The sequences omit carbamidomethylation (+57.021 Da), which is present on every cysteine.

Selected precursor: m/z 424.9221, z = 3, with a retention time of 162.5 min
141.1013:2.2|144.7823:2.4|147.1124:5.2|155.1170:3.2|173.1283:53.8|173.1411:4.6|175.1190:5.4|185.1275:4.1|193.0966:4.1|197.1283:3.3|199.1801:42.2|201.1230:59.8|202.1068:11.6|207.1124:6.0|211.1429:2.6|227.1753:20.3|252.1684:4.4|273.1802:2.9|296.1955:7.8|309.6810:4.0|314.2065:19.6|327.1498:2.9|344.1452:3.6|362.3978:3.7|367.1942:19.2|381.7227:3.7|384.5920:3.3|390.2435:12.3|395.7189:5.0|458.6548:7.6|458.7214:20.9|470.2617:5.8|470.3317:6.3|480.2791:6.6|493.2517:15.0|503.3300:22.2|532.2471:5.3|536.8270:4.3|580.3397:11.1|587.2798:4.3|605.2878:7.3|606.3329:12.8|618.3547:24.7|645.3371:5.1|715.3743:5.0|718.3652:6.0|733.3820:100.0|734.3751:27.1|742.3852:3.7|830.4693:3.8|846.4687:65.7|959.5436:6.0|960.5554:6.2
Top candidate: LSLLLN(deam)DISRK - 99%
Modified residues: deamidation on N6; Elemental formula: C56H101N15O18; Monoisotopic mass: 1271.7449 Da; Precursor mass error: -0.3 ppm; Share of listed intensity explained: 71%; Protein match: Pachytene checkpoint protein 2 homolog (TRIP13, Q15645); Taxon: Homo sapiens; Measured neutral mass: 1271.744 Da; Order not fixed by the main ion series: S9-R10
Fragment ions: y1 at 147.1124 | a2 at 173.1283 | int. LL-CO at 199.1801 | b2 at 201.1230 | int. LL at 227.1753 | y4^2 at 252.1684 | b3-H2O at 296.1955 | y5^2 at 309.6810 | b3 at 314.2065 | int. LN(deam)D at 344.1452 | y6^2 at 367.1942 | y3 at 390.2435 | y8^2 at 480.2791 | y4 at 503.3300 | y10^2 at 580.3397 | y5 at 618.3547 | y6-H2O at 715.3743 | y6 at 733.3820 | y7 at 846.4687 | y8 at 959.5436 | y8 isotope at 960.5554

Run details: The sample analysed here came from Homo sapiens. Sample details: strain: U2OS; material: whole cell lysate; method: SILAC (light vs heavy arginine), Q Exactive Top10 DDA. The digestion used trypsin. MS/MS fragmentation: HCD.